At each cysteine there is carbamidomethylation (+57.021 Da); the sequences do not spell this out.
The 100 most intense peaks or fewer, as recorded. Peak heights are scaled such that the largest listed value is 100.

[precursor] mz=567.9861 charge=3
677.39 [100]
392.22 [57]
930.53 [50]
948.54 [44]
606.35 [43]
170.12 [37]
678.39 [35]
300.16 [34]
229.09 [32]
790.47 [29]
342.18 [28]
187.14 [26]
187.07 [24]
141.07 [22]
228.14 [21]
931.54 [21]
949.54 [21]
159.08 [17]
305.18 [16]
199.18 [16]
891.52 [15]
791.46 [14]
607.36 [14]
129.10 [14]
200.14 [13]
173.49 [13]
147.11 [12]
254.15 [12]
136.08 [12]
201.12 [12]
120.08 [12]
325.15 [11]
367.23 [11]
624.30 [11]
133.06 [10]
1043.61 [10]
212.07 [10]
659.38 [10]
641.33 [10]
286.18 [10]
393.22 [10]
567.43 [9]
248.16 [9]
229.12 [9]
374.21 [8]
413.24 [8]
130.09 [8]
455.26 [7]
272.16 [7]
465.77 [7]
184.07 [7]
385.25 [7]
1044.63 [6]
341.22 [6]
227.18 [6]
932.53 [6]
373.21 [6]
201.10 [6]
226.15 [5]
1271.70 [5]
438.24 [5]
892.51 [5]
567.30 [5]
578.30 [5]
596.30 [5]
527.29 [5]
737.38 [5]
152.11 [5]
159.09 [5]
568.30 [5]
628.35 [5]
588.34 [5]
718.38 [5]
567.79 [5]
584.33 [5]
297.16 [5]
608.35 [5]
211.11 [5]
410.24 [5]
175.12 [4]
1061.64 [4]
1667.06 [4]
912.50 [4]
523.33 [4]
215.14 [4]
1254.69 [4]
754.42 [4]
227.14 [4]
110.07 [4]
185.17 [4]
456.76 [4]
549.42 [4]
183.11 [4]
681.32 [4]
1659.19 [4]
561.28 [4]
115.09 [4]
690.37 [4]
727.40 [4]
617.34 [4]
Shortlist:
1. ADLINNLGTIAK[hydroxyisobutyryl]SGTK - 90%
Calculated mass: 1700.9309 Da
Mass error: +3.3 ppm
Explained intensity: 71%
Backbone bonds with an ion: 14 of 15
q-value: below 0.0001
Measured neutral mass: 1700.936 Da
Residues whose order the peaks leave open: A1-D2
Peak identities: 677.39 is y6, 392.22 is y4, 930.53 is y9-H2O, 948.54 is y9, 606.35 is y5, 678.39 is y6 isotope, 300.16 is b3, 229.09 is int NN, 790.47 is y7, 342.18 is int INN, 187.14 is int TI-CO, 187.07 is b2, 228.14 is int IN, 931.54 is y9-H2O isotope, 949.54 is y9 isotope, 159.08 is a2, 305.18 is y3, 199.18 is int LI-CO, 891.52 is y8, 791.46 is y7 isotope, 129.10 is y1-H2O, 200.14 is int IN-CO, 147.11 is y1, 201.12 is int DL-CO, 624.30 is b6-NH3, 1043.61 is y10-H2O, 659.38 is y6-H2O, 641.33 is b6, 286.18 is int AK[hydroxyisobutyryl], 393.22 is y4 isotope, 248.16 is y2, 229.12 is int DL, 374.21 is y4-H2O, 413.24 is b4, 130.09 is y1-NH3, 455.26 is int LINN, 272.16 is a3, 465.77 is y9-H2O^2+, 385.25 is a4, 341.22 is int LIN, 227.18 is int LI, 373.21 is int AK[hydroxyisobutyryl]S, 201.10 is int NN-CO, 1271.70 is y12-H2O, 737.38 is b7-NH3, 588.34 is y11^2+, 1061.64 is y10, 215.14 is int TI, 754.42 is b7, 690.37 is b13-H2O^2+

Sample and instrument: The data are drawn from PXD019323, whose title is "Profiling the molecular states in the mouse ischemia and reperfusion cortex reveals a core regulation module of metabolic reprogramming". Sample source (organism): Mus musculus. The sample was digested using trypsin. Data were collected with HCD fragmentation on Q Exactive Plus.